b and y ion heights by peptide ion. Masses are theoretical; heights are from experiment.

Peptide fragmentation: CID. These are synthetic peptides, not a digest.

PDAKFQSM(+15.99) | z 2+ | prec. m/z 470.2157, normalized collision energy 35
166.053	44	y1
213.087	51	b2
253.085	81	y2
284.124	21	b3
328.657	3	y5²⁺
364.176	11	y6²⁺
381.144	10	y3
387.693	10	b7²⁺
412.219	29	b4
421.689	4	y7²⁺
528.212	21	y4
559.287	19	b5
656.307	26	y5
687.346	77	b6
727.344	100	y6
774.378	60	b7
842.371	61	y7

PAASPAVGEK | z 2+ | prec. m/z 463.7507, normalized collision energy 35
147.113	1	y1
169.097	24	b2
240.134	13	b3
327.166	12	b4
333.177	7	y3
432.245	3	y4
495.256	2	b6
503.282	1	y5
594.325	4	b7
600.335	43	y6
687.367	32	y7
758.404	100	y8
780.389	3	b9
829.441	35	y9

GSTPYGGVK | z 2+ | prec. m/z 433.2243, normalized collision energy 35
145.061	2	b2
147.113	4	y1
246.108	9	b3
360.224	2	y4
361.198	44	y7²⁺
404.714	7	y8²⁺
620.267	100	b7
719.336	7	b8
721.388	13	y7